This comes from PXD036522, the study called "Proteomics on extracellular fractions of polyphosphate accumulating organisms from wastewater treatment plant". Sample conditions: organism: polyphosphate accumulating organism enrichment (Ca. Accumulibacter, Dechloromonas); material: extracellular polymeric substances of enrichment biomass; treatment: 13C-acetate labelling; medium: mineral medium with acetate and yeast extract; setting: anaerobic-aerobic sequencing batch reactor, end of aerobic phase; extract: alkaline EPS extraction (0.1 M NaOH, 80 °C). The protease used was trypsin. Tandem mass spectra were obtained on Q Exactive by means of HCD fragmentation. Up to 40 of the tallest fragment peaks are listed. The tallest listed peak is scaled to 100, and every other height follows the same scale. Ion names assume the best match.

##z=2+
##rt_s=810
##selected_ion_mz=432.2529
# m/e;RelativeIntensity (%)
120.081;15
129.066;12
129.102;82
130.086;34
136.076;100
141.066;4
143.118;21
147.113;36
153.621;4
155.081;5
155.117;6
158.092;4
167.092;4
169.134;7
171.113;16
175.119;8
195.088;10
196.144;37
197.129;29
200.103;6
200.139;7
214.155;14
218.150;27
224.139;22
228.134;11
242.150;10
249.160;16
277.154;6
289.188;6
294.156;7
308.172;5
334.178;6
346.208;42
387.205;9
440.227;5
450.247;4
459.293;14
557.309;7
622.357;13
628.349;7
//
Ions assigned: y1 +K = 147.113 | y2 +A = 218.150 | y3 +A = 289.188 | y4 +G = 346.208 | y5 +I = 459.293 | y6 +Y = 622.357 | b2 +QL = 242.150 | y1-H2O = 129.102 | y1-NH3 = 130.086 | y2-H2O = 200.139 | b2-H2O = 224.139 | b3-H2O = 387.205 | b5-H2O = 557.309 | b6-H2O = 628.349 | a2 = 214.155 | GA internal = 129.066 | IG-CO internal = 143.118 | IG internal = 171.113 | GAA internal = 200.103 | LY-CO internal = 249.160 | LY internal = 277.154 | YIG internal = 334.178 | immonium Y = 136.076
Sequence: QLYIGAAK
Confidence in the match: high, 99%
Modifications: none | Matched intensity: 75% | Bond coverage: 6 of 7 | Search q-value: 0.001 | Measured neutral mass: 862.491 Da | Order not shown by the fragments: Q1-L2